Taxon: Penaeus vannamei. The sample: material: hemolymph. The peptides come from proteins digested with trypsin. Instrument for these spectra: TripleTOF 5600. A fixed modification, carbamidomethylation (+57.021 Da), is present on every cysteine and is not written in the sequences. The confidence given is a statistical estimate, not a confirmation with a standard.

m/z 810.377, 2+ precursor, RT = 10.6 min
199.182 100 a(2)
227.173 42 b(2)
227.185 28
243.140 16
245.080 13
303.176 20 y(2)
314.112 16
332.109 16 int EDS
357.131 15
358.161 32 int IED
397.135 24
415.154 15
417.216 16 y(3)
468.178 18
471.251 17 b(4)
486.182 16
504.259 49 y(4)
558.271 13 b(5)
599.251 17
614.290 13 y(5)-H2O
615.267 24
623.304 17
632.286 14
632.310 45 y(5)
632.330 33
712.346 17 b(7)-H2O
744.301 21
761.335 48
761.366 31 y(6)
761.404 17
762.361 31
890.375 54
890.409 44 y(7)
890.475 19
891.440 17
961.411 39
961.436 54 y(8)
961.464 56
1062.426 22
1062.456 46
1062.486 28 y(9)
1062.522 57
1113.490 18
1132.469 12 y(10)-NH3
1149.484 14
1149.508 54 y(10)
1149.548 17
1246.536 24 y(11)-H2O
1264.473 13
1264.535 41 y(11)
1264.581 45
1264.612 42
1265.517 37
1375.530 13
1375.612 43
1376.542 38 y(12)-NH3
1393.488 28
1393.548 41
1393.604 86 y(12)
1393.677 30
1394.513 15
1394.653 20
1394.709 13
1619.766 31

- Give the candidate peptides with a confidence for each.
  IIEDSTAEEQSNQR, probability 99%